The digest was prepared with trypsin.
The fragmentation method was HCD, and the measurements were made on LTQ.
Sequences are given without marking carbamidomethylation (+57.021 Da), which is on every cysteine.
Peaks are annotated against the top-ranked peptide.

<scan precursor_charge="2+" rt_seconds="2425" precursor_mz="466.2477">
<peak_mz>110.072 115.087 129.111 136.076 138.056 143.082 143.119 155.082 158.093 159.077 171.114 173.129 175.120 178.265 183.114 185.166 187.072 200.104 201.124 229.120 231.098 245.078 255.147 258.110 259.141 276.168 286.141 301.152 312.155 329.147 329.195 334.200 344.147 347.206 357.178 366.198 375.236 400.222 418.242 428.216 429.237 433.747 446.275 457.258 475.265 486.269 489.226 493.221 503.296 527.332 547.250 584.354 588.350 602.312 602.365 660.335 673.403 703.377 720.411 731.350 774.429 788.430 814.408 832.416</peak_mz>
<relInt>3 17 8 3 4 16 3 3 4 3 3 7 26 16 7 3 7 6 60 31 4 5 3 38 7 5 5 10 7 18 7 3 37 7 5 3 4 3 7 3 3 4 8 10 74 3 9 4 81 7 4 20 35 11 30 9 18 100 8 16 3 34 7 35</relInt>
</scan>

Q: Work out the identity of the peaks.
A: y1 +R at 175.120; y2 +T at 276.168; y3 +A at 347.206; y4 +A at 418.242; y5 +G at 475.265; y6 +I at 588.350; y7 +D at 703.377; y8 +E at 832.416; b2 +VE at 229.120; b3 +D at 344.147; y1-17 at 158.093; y2-17 at 259.141; y3-18 at 329.195; y5-18 at 457.258; y8-18 at 814.408; a2 at 201.124; internal IG-28 at 143.119; internal IG at 171.114; internal GAA at 200.104; internal ED at 245.078; internal DIG at 286.141; internal GAAT at 301.152; internal DIGA at 357.178

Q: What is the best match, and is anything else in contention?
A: VEDIGAATR
Certainty: confident, 99%
Likely interfering peptide: AADAVGAVTR, 2+, precursor 465.76. Ions: b2 at 143.082; b3 at 258.110; b4 at 329.147; y3 at 375.236; b5 at 428.216; y4 at 446.275; y5 at 503.296; y6 at 602.365; y7 at 673.403; y8 at 788.430